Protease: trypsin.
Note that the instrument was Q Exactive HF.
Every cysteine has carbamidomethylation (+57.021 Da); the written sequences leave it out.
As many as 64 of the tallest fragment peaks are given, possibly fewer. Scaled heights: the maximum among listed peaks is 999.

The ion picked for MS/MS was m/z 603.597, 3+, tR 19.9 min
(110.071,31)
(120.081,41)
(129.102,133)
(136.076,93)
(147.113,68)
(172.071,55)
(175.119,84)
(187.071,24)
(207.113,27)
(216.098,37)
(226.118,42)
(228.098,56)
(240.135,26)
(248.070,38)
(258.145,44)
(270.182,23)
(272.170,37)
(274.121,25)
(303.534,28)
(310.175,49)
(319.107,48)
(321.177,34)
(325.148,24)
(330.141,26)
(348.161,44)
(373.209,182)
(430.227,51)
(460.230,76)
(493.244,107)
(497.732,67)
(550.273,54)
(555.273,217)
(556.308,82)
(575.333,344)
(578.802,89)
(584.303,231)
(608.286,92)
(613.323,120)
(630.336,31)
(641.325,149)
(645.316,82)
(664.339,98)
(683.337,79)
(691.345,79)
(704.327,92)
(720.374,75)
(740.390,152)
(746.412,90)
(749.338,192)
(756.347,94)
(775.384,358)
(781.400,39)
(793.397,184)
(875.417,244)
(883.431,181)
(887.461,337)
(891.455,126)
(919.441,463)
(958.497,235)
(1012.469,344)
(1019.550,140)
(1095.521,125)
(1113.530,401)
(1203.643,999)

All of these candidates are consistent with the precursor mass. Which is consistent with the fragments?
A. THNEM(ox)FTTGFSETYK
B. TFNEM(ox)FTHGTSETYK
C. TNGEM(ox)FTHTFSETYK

C, sequence TNGEM(ox)FTHTFSETYK. b and y ions matched in the spectrum: 2 for A, 2 for B and 7 for C.

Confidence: 0.99
Assigned peaks:
Imm-H: 110.071
Imm-F: 120.081
y1-H2O: 129.102
Imm-Y: 136.076
y1: 147.113
b2: 216.098
y2: 310.175
y8-H2O^2: 497.732
y11^2: 704.327
y6-H2O: 756.347
y7: 875.417
y8: 1012.469
y9-H2O: 1095.521
y9: 1113.530